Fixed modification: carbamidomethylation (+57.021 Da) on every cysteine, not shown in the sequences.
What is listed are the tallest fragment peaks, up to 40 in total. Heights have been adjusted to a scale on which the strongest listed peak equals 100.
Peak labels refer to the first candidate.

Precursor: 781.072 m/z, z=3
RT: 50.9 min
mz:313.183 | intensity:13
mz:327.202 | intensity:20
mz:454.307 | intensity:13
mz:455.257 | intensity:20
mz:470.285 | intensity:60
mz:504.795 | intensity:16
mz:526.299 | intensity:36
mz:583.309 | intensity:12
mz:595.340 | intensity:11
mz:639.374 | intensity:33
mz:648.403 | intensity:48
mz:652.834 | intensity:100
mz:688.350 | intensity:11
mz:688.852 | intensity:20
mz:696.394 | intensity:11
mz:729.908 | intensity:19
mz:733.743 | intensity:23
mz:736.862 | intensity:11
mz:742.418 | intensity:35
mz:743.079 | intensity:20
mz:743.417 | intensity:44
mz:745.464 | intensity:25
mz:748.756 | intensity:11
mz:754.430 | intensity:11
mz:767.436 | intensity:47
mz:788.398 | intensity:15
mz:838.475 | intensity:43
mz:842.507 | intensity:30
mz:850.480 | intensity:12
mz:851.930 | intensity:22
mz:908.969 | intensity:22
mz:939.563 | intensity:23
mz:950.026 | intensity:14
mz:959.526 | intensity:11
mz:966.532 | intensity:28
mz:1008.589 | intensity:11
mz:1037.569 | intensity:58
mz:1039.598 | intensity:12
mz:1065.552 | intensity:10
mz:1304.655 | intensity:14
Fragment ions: 454.31 is y4, 648.40 is y6, 745.46 is y7, 842.51 is y8, 939.56 is y9, 470.29 is y9^2, 1304.66 is y12, 652.83 is y12^2, 688.35 is y13^2, 851.93 is y16^2, 327.20 is b4, 455.26 is b5, 526.30 is b6, 639.37 is b7, 767.44 is b8, 838.48 is b9, 966.53 is b10, 1037.57 is b11, 1008.59 is y10-H3PO4, 504.80 is y10-H3PO4^2, 313.18 is internal ALQ
Plausible peptides:
  AAALQALQAQAPTS[+79.9663]PPPPPPPLK (secure)
Modified residues: phosphorylation on S14
Bond coverage: 13 of 22
Protein: Zinc finger protein 579 (ZNF579, Q8NAF0)
Protein positions: 470-492
Organism: Homo sapiens
Residues the ladder does not order: A1-L4, P12-S14, P20-K23

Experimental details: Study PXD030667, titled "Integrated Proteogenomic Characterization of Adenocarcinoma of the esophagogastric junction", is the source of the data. Taxon: Homo sapiens. Proteins were proteolysed with trypsin. Spectrometer: autoflex.